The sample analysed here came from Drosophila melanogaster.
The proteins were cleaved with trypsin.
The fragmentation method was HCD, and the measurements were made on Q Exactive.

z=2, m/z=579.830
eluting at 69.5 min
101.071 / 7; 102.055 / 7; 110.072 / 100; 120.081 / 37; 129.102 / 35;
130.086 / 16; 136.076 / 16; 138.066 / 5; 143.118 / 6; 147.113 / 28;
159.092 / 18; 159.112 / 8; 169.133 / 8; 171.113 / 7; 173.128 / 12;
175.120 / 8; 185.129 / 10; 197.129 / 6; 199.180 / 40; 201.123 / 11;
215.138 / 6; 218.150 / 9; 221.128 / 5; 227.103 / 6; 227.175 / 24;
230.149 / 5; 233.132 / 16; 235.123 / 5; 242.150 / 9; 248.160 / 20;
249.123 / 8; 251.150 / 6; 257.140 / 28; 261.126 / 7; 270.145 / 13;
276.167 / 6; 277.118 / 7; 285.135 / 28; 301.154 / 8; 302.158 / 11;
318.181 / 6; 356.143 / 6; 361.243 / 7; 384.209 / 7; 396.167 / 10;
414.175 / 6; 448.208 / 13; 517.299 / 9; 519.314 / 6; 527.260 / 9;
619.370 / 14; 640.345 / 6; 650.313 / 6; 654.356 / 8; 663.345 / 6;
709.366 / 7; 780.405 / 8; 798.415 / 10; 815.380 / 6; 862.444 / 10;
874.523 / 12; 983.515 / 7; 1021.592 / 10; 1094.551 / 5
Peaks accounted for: y1 +K (147.11); y2 +T (248.16); y3 +L (361.24); y5 +SA (519.31); y8 +ELL (874.52); y9 +F (1021.59); b2 +HF (285.14); b3 +E (414.18); b4 +L (527.26); b5 +L (640.35); b7 +SA (798.42); y1-H2O (129.10); y1-NH3 (130.09); y2-H2O (230.15); b3-H2O (396.17); b6-H2O (709.37); b7-H2O (780.41); a2 (257.14); int LS-CO (173.13); int AL (185.13); int LT-H2O (197.13); int LL-CO (199.18); int LS (201.12); int LT (215.14); int LL (227.18); int FE-CO (249.12); int FE (277.12); E immonium (102.06); H immonium (110.07); F immonium (120.08)
Proposed peptide: HFELLSALTK (prob. 0.99)
Formula: C54H87N13O15
Theoretical neutral mass: 1157.6445 Da
Matched intensity: 64%
Observed mass: 1157.645 Da